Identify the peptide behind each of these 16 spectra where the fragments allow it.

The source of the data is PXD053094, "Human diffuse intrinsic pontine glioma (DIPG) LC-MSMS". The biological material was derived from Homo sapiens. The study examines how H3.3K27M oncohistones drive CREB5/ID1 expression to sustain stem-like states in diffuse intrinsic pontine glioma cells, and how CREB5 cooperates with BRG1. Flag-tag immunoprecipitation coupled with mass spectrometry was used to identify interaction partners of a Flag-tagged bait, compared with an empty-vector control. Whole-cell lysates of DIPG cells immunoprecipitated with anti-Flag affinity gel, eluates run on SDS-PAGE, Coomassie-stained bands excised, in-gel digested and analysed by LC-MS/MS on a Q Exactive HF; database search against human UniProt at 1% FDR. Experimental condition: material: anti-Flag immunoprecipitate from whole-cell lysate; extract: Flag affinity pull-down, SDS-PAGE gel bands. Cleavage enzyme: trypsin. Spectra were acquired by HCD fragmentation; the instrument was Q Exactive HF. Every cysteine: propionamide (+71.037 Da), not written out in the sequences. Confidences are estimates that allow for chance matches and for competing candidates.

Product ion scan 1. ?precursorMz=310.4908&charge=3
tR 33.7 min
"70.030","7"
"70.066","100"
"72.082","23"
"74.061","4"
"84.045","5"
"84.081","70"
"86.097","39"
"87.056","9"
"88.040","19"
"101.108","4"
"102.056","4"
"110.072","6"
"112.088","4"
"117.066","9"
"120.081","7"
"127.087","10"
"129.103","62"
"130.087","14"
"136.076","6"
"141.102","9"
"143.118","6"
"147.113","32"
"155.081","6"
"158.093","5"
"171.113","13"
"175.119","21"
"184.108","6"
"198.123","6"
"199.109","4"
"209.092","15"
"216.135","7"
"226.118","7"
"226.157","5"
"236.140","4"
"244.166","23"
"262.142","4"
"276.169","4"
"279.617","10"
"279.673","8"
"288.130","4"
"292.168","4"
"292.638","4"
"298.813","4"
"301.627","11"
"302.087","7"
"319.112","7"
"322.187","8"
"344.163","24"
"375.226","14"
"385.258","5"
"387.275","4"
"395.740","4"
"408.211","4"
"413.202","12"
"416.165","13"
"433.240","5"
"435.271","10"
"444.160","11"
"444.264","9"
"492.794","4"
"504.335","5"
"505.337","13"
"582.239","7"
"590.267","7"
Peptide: KGM[Oxidation]SHEPK, moderate
Observed mass: 928.451 Da
Peaks accounted for:
y1 147.113
y1^2 74.061
y2 244.166
y1-18 129.103
y1-17 130.087
y2-18 226.157
a1 101.108
immonium P 70.066
immonium E-18 84.045
immonium K-17 84.081
immonium E 102.056
immonium H 110.072

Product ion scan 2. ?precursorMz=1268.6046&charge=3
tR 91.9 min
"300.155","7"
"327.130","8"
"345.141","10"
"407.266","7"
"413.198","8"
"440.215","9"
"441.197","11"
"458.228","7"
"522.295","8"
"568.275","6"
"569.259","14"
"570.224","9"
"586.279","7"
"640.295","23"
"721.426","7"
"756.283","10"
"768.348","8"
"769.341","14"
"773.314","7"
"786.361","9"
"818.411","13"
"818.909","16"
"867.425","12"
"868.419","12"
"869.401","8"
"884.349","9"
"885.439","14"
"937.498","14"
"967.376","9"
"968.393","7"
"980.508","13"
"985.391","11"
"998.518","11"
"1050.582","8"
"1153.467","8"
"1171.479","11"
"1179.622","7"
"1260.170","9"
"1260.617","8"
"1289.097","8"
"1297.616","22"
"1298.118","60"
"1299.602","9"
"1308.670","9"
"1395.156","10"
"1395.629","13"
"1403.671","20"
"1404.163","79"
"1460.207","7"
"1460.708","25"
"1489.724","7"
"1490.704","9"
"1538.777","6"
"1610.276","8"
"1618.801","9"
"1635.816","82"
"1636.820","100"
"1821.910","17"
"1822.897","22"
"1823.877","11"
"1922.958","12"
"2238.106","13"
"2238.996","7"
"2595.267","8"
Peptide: QESLQAEVIPDPMEGEQTWPTEEELSEAKDFLK, very strong
Mods: none | Precursor error: +3.9 ppm | Observed mass: 3802.792 Da
Peaks accounted for:
y3 407.266
y4 522.295
y6 721.426
y8 937.498
y9 1050.582
y10 1179.622
y11 1308.670
y13 1538.777
y14 1635.816
y14^2 818.411
y15 1821.910
y16 1922.958
y22^2 1297.616
y25^2 1460.207
b3 345.141
b4 458.228
b5 586.279
b7 786.361
b8 885.439
b9 998.518
y14-17 1618.801
y22-17^2 1289.097
b3-18 327.130
b4-18 440.215
b4-17 441.197
b5-18 568.275
b5-17 569.259
b6-17 640.295
b7-18 768.348
b7-17 769.341
b8-18 867.425
b8-17 868.419
b9-18 980.508
int(AEV) 300.155
int(PDPME) 570.224
y14^2 M+1 818.909
y22^2 M+1 1298.118
y14 M+1 1636.820

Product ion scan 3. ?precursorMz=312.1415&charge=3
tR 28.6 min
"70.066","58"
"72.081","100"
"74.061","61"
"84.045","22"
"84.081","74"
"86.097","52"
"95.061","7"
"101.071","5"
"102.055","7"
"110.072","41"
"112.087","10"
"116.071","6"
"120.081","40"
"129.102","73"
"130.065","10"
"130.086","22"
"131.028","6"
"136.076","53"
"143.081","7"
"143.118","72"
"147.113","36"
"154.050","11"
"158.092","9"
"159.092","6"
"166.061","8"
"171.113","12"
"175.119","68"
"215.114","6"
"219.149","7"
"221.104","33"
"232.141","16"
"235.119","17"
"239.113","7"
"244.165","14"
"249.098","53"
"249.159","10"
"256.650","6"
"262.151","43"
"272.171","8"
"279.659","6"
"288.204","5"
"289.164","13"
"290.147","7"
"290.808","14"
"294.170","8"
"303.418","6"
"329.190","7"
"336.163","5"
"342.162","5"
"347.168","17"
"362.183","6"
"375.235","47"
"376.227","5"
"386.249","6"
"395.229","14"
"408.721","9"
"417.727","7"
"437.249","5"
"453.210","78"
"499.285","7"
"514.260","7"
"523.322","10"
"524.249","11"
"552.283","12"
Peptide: SM[Oxidation]WTEHK, weak
Observed mass: 933.403 Da
Peaks accounted for:
y1 147.113
y1^2 74.061
y4 514.260
y1-18 129.102
y1-17 130.086
y5-17^2 342.162
prec-64^3 290.808
immonium E-18 84.045
immonium K-17 84.081
immonium E 102.055
immonium H 110.072
immonium W 159.092

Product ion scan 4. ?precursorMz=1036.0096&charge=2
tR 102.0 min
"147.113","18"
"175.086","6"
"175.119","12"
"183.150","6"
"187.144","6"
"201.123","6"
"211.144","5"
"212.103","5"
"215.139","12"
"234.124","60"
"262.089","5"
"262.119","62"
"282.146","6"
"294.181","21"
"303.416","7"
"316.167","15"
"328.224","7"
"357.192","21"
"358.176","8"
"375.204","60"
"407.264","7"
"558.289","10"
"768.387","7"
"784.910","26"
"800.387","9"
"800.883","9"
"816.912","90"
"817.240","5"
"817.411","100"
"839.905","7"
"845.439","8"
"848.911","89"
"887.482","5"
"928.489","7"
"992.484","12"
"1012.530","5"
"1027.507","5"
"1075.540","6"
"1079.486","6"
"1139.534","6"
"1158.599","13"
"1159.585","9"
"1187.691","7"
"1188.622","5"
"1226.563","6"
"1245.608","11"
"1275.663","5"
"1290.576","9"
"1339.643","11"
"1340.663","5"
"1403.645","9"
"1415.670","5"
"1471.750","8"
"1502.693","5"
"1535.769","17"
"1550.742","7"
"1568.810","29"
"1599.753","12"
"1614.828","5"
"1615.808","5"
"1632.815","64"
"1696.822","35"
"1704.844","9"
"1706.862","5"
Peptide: NFLPPSYLM[Oxidation]M[Oxidation]GFSFLFK, very strong
Mods: oxidation on M9 and oxidation on M10 | Precursor error: +2.5 ppm | Observed mass: 2070.005 Da
Peaks accounted for:
y1 147.113
y2 294.181
y3 407.264
y7 845.439
y8 992.484
y9 1139.534
y11 1415.670
y12 1502.693
y13 1599.753
y13^2 800.387
y14 1696.822
y14^2 848.911
b2 262.119
b3 375.204
b10 1226.563
y8-64 928.489
y13-64 1535.769
y13-64^2 768.387
y14-64 1632.815
y14-64^2 816.912
y14-18^2 839.905
b3-18 357.192
b3-17 358.176
a2 234.124
prec-17^2 1027.507
int(LP-28) 183.150
int(LP) 211.144
int(PPS) 282.146
int(PPSYL) 558.289
y13^2 M+1 800.883
y14-64^2 M+1 817.411

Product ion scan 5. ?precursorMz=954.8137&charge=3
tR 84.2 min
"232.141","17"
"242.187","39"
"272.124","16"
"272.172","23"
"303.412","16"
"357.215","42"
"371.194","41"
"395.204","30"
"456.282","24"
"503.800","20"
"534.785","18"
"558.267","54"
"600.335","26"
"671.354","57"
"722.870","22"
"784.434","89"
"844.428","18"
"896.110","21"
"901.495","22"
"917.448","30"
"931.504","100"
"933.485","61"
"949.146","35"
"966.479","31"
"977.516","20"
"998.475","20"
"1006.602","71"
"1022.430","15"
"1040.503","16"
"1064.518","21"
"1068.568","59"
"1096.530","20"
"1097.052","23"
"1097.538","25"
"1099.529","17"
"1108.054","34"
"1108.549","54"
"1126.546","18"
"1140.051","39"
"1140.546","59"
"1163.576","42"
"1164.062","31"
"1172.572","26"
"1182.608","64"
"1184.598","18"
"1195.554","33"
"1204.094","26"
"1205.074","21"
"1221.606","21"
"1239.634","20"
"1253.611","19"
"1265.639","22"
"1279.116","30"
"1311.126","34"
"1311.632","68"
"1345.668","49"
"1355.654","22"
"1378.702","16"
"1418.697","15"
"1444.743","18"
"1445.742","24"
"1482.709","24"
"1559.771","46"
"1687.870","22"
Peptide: LKDVQSM[Oxidation]DELKDVYNHFLLYYGR, very strong
Mods: oxidation on M7 | Precursor error: +4.7 ppm | Observed mass: 2861.419 Da
Peaks accounted for:
y2 232.141
y3 395.204
y4 558.267
y5 671.354
y6 784.434
y7 931.504
y8 1068.568
y8^2 534.785
y9 1182.608
y10 1345.668
y11 1444.743
y11^2 722.870
y12 1559.771
y13 1687.870
y13^2 844.428
y18^2 1140.051
y19^2 1204.094
y20^2 1253.611
y21^2 1311.126
b2 242.187
b3 357.215
b4 456.282
b12 1418.697
b16^2 966.479
b18^2 1096.530
y18-64^2 1108.054
y19-17^2 1195.554
y20-64^2 1221.606
y21-64^2 1279.116
b9-64 998.475
prec-64^3 933.485
prec-17^3 949.146
y18-64^2 M+1 1108.549
y18^2 M+1 1140.546
y21^2 M+1 1311.632
y11 M+1 1445.742

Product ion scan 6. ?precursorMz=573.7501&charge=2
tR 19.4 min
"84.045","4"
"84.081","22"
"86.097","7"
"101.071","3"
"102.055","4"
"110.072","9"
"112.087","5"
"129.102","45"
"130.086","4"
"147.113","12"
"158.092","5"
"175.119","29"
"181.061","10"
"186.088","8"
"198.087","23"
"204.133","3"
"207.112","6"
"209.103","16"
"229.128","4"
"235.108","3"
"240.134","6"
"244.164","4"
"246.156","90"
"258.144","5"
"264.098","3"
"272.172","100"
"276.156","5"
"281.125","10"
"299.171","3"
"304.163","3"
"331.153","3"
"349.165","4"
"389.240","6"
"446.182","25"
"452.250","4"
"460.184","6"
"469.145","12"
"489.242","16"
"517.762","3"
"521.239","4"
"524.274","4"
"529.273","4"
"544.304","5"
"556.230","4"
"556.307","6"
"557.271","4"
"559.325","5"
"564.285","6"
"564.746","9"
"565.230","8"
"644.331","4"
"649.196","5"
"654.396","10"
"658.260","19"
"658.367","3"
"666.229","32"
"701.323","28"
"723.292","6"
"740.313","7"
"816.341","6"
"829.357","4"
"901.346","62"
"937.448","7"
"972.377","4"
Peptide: CRDPDQDAR, very strong
Mods: only the fixed ones | Precursor error: -2.4 ppm | Observed mass: 1145.486 Da
Peaks accounted for:
y1 175.119
y2 246.156
y4 489.242
y6 701.323
y7 816.341
b2 331.153
b3 446.182
b5 658.260
b7 901.346
b8 972.377
y1-17 158.092
y2-17 229.128
prec-18^2 564.746
immonium Q-17 84.045
immonium Q 101.071
immonium R-17 112.087

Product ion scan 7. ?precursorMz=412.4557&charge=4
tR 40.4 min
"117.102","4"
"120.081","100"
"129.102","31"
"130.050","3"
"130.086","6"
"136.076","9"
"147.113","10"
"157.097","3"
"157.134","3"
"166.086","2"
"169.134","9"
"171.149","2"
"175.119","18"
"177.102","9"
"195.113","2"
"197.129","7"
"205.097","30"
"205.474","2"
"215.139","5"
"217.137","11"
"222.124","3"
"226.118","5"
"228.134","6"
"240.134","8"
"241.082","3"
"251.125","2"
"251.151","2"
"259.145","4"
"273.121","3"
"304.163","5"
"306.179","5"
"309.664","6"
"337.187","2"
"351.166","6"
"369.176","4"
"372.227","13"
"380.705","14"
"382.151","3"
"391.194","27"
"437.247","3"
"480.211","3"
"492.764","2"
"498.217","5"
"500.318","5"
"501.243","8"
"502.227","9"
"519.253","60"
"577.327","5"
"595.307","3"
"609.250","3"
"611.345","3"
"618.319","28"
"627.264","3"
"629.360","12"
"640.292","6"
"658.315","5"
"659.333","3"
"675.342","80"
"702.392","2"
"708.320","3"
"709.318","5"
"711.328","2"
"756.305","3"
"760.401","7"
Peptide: EKEEEELMEKPQK, very strong
Mods: none | Precursor error: +4.1 ppm | Observed mass: 1645.794 Da
Peaks accounted for:
y1 147.113
y3 372.227
y4 500.318
y5 629.360
y6 760.401
y6^2 380.705
y7^2 437.247
y1-18 129.102
y1-17 130.086
y5-18^2 306.179
y8-18^2 492.764
b2-18 240.134
b3-18 369.176
b4-18 498.217
b5-18 627.264
b6-18 756.305

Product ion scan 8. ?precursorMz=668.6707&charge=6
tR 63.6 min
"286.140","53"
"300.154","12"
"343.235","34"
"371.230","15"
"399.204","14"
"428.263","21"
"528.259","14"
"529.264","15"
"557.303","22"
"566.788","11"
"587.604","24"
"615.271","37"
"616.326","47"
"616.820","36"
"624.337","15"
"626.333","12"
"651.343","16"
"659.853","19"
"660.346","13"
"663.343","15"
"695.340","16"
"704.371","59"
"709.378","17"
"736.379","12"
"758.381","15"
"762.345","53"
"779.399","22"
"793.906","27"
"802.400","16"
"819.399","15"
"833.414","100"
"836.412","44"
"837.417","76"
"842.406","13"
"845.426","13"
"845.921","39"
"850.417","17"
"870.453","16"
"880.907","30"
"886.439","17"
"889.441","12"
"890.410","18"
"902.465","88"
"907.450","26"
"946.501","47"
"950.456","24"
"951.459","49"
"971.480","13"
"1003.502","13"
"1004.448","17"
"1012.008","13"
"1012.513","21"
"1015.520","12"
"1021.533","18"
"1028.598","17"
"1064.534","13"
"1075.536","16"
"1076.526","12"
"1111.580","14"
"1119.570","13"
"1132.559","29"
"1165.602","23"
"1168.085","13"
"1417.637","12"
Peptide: DVNDTGSFKPPEVASKPSGAPIIGPKPTSQNQFSEHDK, strong
Mods: none | Precursor error: +2.4 ppm | Observed mass: 4005.981 Da
Peaks accounted for:
y3 399.204
y5 615.271
y6 762.345
y7 890.410
y8 1004.448
y12 1417.637
y15^2 850.417
y18^2 1012.008
y21^2 1119.570
y22^2 1168.085
y18-17^2 1003.502
y18^2 M+1 1012.513

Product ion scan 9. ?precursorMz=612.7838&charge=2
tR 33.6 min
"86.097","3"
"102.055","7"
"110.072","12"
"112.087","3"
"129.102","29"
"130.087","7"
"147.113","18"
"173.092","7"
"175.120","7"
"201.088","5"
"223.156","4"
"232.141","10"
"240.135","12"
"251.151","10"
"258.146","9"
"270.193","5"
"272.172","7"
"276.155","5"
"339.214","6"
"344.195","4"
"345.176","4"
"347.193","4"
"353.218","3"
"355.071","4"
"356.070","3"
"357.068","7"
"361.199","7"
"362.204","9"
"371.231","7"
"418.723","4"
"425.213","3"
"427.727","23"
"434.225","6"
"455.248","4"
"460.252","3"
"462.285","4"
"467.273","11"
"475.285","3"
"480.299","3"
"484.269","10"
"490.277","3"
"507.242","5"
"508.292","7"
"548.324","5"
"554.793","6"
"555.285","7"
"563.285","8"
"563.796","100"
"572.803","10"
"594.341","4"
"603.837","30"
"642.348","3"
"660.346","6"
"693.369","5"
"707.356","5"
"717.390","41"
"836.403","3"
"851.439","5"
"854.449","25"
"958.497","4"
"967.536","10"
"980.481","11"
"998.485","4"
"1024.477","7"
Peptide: AESTESIGSSEK, strong
Mods: none | Precursor error: +1.1 ppm | Observed mass: 1223.553 Da
Peaks accounted for:
y1 147.113
y2 276.155
y5 507.242
y7 707.356
y8 836.403
y10 1024.477
b2 201.088
y1-18 129.102
y1-17 130.087
y2-18 258.146
y3-18 345.176
a2 173.092
immonium L/I 86.097
immonium E 102.055

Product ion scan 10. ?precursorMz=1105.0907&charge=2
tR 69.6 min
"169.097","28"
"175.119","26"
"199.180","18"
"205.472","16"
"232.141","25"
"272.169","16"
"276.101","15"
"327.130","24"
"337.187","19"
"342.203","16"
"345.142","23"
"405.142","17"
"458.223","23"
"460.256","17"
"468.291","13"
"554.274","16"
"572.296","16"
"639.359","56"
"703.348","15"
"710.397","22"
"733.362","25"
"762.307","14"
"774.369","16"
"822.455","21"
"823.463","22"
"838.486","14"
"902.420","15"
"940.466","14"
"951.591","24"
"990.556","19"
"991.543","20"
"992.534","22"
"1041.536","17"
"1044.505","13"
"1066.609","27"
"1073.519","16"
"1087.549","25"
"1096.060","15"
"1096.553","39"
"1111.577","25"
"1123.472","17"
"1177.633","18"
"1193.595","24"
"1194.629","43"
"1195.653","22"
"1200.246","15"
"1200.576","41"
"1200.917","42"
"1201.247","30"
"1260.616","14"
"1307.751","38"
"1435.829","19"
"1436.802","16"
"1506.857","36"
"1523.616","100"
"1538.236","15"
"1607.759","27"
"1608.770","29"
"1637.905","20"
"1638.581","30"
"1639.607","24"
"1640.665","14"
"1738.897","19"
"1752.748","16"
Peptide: IIDETMAQLQDLKNQHLAK, very strong
Mods: none | Precursor error: +4.3 ppm | Observed mass: 2208.167 Da
Peaks accounted for:
y4 468.291
y6 710.397
y7 838.486
y8 951.591
y9 1066.609
y11 1307.751
y12 1435.829
y13 1506.857
y14 1637.905
y15 1738.897
b3 342.203
b5 572.296
b7 774.369
b8 902.420
y10-17 1177.633
b5-18 554.274
a2 199.180
prec-18^2 1096.060
prec-17^2 1096.553

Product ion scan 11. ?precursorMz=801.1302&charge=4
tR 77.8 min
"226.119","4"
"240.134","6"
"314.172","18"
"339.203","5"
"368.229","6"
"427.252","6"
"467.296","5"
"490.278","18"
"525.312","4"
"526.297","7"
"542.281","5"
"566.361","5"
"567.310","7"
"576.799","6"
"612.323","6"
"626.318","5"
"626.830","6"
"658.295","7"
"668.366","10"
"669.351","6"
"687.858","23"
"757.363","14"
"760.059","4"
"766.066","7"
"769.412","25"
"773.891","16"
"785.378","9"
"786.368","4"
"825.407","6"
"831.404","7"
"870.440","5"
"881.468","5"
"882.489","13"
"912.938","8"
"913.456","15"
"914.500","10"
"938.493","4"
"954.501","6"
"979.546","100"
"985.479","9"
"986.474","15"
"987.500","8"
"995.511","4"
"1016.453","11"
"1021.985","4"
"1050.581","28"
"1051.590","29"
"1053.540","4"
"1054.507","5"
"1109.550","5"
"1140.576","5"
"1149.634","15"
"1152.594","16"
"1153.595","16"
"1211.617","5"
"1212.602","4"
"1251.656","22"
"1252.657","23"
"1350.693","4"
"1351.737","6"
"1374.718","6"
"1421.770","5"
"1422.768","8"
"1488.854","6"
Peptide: YQHTGAVLDCAFYDPTHAWSGGLDHQLK, strong
Mods: only the fixed ones | Precursor error: +4.5 ppm | Observed mass: 3200.492 Da
Peaks accounted for:
y4 525.312
y9 954.501
y10 1140.576
y11 1211.617
y14^2 773.891
y15^2 831.404
y16^2 912.938
y17^2 986.474
y18^2 1021.985
b6 658.295
b7 757.363
b8 870.440
b9 985.479

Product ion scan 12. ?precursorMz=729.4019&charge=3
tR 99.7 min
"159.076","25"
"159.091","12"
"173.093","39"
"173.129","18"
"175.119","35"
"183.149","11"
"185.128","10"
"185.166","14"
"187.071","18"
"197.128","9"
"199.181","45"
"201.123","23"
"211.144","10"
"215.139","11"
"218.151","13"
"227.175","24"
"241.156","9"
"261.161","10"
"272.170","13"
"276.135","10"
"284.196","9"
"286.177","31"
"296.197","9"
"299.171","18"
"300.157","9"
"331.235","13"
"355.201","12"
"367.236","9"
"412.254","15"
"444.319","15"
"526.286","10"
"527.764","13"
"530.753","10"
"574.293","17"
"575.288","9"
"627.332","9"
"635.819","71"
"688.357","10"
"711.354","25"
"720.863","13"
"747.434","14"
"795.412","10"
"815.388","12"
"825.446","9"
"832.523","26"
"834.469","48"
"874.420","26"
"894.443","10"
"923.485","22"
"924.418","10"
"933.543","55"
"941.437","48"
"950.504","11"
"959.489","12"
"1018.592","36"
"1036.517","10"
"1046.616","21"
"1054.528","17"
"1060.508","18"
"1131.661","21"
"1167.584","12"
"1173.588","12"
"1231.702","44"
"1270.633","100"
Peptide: TALLSLFGIPLWYHSQSPR, very strong
Mods: none | Precursor error: +7.1 ppm | Observed mass: 2185.184 Da
Peaks accounted for:
y1 175.119
y2 272.170
y5 574.293
y6 711.354
y7 874.420
y8 1060.508
y8^2 530.753
y9 1173.588
y10 1270.633
y10^2 635.819
y12^2 720.863
b2 173.093
b3 286.177
immonium W 159.091

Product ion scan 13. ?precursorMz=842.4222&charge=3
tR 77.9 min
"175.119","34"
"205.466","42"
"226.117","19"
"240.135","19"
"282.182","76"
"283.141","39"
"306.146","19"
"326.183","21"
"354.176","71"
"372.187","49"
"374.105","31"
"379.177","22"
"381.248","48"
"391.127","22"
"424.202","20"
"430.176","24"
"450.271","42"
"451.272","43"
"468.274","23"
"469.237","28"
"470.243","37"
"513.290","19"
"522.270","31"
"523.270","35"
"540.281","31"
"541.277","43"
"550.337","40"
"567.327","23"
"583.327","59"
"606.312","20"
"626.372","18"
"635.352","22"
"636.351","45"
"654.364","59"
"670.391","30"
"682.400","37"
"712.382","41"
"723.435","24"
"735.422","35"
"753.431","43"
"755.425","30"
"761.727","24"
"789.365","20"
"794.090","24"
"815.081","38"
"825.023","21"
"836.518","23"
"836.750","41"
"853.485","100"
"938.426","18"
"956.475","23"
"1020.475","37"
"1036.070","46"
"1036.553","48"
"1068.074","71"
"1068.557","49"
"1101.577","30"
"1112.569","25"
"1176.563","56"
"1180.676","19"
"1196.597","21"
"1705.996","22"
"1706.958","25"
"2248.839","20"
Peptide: QDM[Oxidation]PNAM[Oxidation]PVSELTDKLGLQHLR, strong
Mods: oxidation on M3 and oxidation on M7 | Precursor error: +1.3 ppm | Observed mass: 2524.245 Da
Peaks accounted for:
y1 175.119
y6 723.435
y7 836.518
y10 1180.676
y13^2 755.425
y15^2 853.485
y19^2 1068.074
y19^3 712.382
b3 391.127
y19-64^2 1036.070
b3-17 374.105
prec-17^3 836.750

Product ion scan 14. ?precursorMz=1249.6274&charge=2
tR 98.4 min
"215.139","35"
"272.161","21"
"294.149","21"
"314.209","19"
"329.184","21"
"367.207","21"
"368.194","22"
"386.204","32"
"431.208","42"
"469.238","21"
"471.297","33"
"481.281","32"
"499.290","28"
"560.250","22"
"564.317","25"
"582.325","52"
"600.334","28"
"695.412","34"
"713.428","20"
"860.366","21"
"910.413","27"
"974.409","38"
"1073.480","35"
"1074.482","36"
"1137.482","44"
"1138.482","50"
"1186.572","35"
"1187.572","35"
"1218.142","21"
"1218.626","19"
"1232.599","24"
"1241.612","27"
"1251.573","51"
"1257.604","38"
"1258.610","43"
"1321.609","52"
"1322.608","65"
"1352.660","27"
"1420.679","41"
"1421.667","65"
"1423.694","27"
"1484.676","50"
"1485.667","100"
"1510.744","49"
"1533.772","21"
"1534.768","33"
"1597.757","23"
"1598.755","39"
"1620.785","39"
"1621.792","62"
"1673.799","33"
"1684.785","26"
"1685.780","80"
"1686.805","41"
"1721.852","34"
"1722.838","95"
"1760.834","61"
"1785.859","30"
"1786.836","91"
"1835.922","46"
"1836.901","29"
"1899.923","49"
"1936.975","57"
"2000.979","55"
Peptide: GGLTGLTLTSLYALYNNWEHM[Oxidation]K, very strong
Mods: oxidation on M21 | Precursor error: +3.6 ppm | Observed mass: 2497.240 Da
Peaks accounted for:
y2 294.149
y3 431.208
y4 560.250
y6 860.366
y7 974.409
y8 1137.482
y10 1321.609
y11 1484.676
y12 1597.757
y13 1684.785
y14 1785.859
b4 329.184
b5 386.204
b6 499.290
b7 600.334
b8 713.428
y3-64 367.207
y8-64 1073.480
y9-64 1186.572
y10-64 1257.604
y13-64 1620.785
b5-18 368.194
b6-18 481.281
b7-18 582.325
b8-18 695.412
a6 471.297
int(GLT) 272.161
y8-64 M+1 1074.482
y8 M+1 1138.482
y9-64 M+1 1187.572
y10-64 M+1 1258.610
y10 M+1 1322.608
y12 M+1 1598.755
y13-64 M+1 1621.792

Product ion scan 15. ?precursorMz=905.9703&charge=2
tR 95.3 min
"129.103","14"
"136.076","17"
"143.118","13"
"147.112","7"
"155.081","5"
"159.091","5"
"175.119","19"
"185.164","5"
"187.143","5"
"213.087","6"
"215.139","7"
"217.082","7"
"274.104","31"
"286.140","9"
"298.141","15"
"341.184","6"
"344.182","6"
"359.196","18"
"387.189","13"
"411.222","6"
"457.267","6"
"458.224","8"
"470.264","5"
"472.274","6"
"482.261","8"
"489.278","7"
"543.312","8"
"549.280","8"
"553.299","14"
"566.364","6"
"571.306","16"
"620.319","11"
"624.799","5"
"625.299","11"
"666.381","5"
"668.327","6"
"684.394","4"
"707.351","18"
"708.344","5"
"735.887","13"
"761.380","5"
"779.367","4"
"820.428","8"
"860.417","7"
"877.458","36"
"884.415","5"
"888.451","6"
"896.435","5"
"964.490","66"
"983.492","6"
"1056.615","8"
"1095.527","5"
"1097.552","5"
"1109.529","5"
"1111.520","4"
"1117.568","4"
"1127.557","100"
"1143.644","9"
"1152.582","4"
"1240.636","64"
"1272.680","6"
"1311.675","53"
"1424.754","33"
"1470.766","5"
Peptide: TDGILALYSGLSASLCR, very strong
Mods: only the fixed ones | Precursor error: -1.9 ppm | Observed mass: 1809.926 Da
Peaks accounted for:
y1 175.119
y4 549.280
y5 620.319
y6 707.351
y7 820.428
y8 877.458
y9 964.490
y10 1127.557
y11 1240.636
y12 1311.675
y13 1424.754
b2 217.082
b3 274.104
b4 387.189
b6 571.306
b7 684.394
b5-18 482.261
b6-18 553.299
b7-18 666.381
a4 359.196
a6 543.312
int(DGI) 286.140
immonium Y 136.076

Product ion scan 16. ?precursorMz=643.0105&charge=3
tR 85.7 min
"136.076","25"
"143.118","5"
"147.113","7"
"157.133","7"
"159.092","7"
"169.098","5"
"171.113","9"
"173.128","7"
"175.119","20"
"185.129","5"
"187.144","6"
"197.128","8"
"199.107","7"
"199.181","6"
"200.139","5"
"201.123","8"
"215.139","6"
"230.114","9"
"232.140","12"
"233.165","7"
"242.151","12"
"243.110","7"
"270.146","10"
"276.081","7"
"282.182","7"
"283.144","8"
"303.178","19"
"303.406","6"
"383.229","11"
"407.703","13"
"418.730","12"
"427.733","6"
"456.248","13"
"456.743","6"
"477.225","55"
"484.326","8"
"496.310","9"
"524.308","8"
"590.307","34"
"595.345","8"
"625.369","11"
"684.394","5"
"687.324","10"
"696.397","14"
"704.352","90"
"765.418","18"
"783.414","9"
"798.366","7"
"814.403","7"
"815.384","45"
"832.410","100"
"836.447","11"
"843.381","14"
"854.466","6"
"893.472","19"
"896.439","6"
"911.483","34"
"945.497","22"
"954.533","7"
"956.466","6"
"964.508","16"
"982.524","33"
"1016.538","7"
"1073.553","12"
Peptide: TPAILEASAGAIQNLCAGR, very strong
Mods: only the fixed ones | Precursor error: +5.4 ppm | Observed mass: 1926.010 Da
Peaks accounted for:
y1 175.119
y2 232.140
y3 303.178
y4 477.225
y5 590.307
y6 704.352
y7 832.410
y8 945.497
y9 1016.538
y10 1073.553
b2 199.107
b3 270.146
b4 383.229
b5 496.310
b7 696.397
b8 783.414
b9 854.466
b10 911.483
b11 982.524
y6-17 687.324
y7-17 815.384
b8-18 765.418
b9-18 836.447
b10-18 893.472
b11-18 964.508
a2 171.113
a3 242.151
a11 954.533
int(AI-28) 157.133
int(PA) 169.098
int(AI) 185.129
int(ASA) 230.114
int(QN) 243.110
int(PAI) 282.182
int(PAILE) 524.308
int(PAILEA) 595.345